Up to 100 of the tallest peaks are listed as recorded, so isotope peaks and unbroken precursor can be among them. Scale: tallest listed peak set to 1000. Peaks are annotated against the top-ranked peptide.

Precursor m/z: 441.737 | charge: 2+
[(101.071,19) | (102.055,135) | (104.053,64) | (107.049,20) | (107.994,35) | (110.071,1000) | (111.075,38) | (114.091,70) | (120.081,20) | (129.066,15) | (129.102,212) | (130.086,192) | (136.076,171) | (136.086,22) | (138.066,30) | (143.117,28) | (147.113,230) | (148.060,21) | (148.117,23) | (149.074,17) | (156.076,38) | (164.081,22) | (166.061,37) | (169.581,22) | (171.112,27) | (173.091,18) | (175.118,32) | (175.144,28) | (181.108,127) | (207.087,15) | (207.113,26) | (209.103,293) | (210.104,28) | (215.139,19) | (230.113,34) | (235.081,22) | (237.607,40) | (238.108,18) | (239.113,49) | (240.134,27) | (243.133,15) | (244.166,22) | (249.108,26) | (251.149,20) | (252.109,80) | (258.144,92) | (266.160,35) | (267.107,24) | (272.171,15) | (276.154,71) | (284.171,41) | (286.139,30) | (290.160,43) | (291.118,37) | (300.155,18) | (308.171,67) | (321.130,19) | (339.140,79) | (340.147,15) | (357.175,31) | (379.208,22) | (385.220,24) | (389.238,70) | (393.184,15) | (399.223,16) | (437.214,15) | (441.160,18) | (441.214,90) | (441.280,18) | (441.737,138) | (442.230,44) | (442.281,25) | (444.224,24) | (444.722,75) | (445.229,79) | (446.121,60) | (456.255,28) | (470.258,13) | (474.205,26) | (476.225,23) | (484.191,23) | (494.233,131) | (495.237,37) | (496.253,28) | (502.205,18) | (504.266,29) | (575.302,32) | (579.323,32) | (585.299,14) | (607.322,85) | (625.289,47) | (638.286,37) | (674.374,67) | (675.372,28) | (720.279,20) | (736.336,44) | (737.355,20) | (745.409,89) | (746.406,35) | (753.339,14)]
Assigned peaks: no ion series assigned
Top hit: no confident match

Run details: The analysed material came from Oryza sativa. Sample details: strain: Zhonghua 11 (japonica); material: seedlings; extract: anti-FLAG immunoprecipitation, in-gel trypsin digest. Instrument = LTQ Orbitrap Velos.